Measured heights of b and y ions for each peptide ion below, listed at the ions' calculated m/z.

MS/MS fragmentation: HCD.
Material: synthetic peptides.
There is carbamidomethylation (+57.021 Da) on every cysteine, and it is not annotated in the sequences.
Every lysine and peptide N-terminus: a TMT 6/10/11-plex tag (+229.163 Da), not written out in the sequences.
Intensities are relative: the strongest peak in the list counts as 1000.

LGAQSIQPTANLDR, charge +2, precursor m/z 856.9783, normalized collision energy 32
175.119;1000 [y1]  290.146;60 [y2]  343.254;500 [b1]  400.276;230 [b2]  403.230;50 [y3]  471.313;310 [b3]  517.273;70 [y4]  588.310;70 [y5]
599.371;360 [b4]  686.403;360 [b5]  689.358;30 [y6]  786.410;510 [y7]  799.488;380 [b6]  914.469;210 [y8]  927.546;740 [b7]  1027.553;110 [y9]
1114.585;200 [y10]  1125.646;50 [b9]  1196.684;50 [b10]  1242.644;110 [y11]  1310.727;40 [b11]  1313.681;80 [y12]  1370.702;360 [y13]  1423.811;20 [b12]
1538.838;200 [b13]

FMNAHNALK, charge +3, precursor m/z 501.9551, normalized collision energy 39
376.276;450 [y1]  377.239;300 [b1]  406.253;10 [y5^2+]  415.713;80 [b5^2+]  472.734;110 [b6^2+]  489.360;300 [y2]  508.279;360 [b2]  560.397;270 [y3]
622.322;1000 [b3]  674.440;250 [y4]  693.359;600 [b4]  811.499;20 [y5]  830.418;20 [b5]

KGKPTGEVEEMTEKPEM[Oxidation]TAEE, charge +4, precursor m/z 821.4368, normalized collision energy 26
148.060;40 [y1]  277.103;40 [y2]  348.140;10 [y3]  449.188;10 [y4]  538.666;30 [b9^3+]  581.680;40 [b10^3+]  625.360;60 [b11^3+]  659.043;60 [b12^3+]
702.057;70 [b13^3+]  821.143;1000 [b14^3+]  872.016;20 [b10^2+]  896.508;50 [b16^3+]  937.537;30 [b11^2+]  945.520;80 [b17^3+]  979.202;50 [b18^3+]  1002.881;100 [b19^3+]
1045.896;40 [b20^3+]  1052.582;20 [b13^2+]  1179.576;20 [y8]

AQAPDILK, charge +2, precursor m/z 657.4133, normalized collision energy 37
301.207;570 [b1]  376.276;610 [y1]  429.266;1000 [b2]  489.360;350 [y2]  500.303;700 [b3]  597.356;20 [b4]  602.444;640 [y3]  712.383;690 [b5]
717.471;90 [y4]  814.524;1000 [y5]  825.467;260 [b6]  885.561;360 [y6]  938.551;200 [b7]  1013.619;150 [y7]

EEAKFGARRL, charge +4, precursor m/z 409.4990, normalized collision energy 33
258.174;22 [y4^2+]  286.685;33 [y5^2+]  288.203;33 [y2]  359.213;154 [b1]  360.219;44 [y6^2+]  383.247;220 [y8^3+]  426.261;132 [y9^3+]  449.931;88 [b8^3+]
458.779;1000 [b4^2+]  488.255;461 [b2]  501.965;11 [b9^3+]  532.313;55 [b5^2+]  559.292;55 [b3]  560.824;55 [b6^2+]  596.342;22 [b7^2+]  674.393;11 [b8^2+]

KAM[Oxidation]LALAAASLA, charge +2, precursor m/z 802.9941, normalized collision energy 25
203.139;20 [y2]  290.171;20 [y3]  361.208;10 [y4]  432.245;10 [y5]  503.282;10 [y6]  551.857;122 [b6^2+]  587.375;255 [b7^2+]  616.366;10 [y7]
622.894;510 [b8^2+]  658.412;867 [b9^2+]  701.928;1000 [b10^2+]  758.470;255 [b11^2+]  989.622;20 [b5]  1102.706;31 [b6]  1173.743;41 [b7]  1244.780;20 [b8]
1315.817;20 [b9]

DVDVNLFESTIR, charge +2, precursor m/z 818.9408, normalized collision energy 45
175.119;750 [y1]  288.203;100 [y2]  345.197;690 [b1]  389.251;60 [y3]  444.266;120 [b2]  476.283;210 [y4]  559.292;1000 [b3]  605.325;40 [y5]
658.361;310 [b4]  752.394;40 [y6]  772.404;720 [b5]  865.478;30 [y7]  885.488;170 [b6]  979.521;50 [y8]  1032.556;20 [b7]  1078.589;130 [y9]
1193.616;20 [y10]  1248.631;10 [b9]  1292.684;40 [y11]

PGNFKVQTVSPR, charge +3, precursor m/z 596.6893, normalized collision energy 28
175.119;530 [y1]  272.172;260 [y2]  359.204;120 [y3]  384.244;80 [b2]  458.272;110 [y4]  498.287;90 [b3]  501.810;630 [b5^2+]  551.345;710 [b6^2+]
559.320;250 [y5]  572.356;230 [y8^2+]  615.374;630 [b7^2+]  645.890;230 [y9^2+]  665.898;520 [b8^2+]  687.378;240 [y6]  702.912;70 [y10^2+]  715.432;620 [b9^2+]
731.422;230 [y11^2+]  758.948;1000 [b10^2+]  786.447;140 [y7]  807.474;270 [b11^2+]

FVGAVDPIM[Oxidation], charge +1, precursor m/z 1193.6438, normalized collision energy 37
166.053;50 [y1]  279.137;30 [y2]  376.190;80 [y3]  377.239;620 [b1]  476.307;340 [b2]  491.217;20 [y4]  533.328;570 [b3]  604.366;820 [b4]
703.434;270 [b5]  818.461;1000 [b6]  915.514;30 [b7]  1028.598;20 [b8]

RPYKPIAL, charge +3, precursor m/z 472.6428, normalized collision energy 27
132.102;490 [y1]  193.639;275 [b1^2+]  203.139;569 [y2]  316.223;39 [y3]  323.697;78 [b3^2+]  386.271;98 [b1]  413.276;549 [y4]  467.302;235 [y6^2+]
502.326;1000 [b4^2+]  515.829;98 [y7^2+]  607.395;392 [b6^2+]  642.913;373 [b7^2+]  770.534;59 [y5]  1030.650;59 [y7]

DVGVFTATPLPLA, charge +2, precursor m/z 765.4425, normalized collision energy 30
203.139;70 [y2]  300.192;1000 [y3]  345.197;20 [b1]  413.276;20 [y4]  444.266;30 [b2]  501.287;30 [b3]  510.329;110 [y5]  600.355;160 [b4]
611.376;30 [y6]  747.424;150 [b5]  848.472;120 [b6]  919.509;220 [b7]  1020.556;440 [b8]  1117.609;30 [b9]  1230.693;370 [b10]

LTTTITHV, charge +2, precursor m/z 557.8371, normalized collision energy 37
255.145;1000 [y2]  343.254;200 [b1]  356.193;240 [y3]  444.302;150 [b2]  469.277;20 [y4]  499.298;100 [b7^2+]  545.350;240 [b3]  646.397;980 [b4]
759.481;560 [b5]  772.420;10 [y7]  860.529;630 [b6]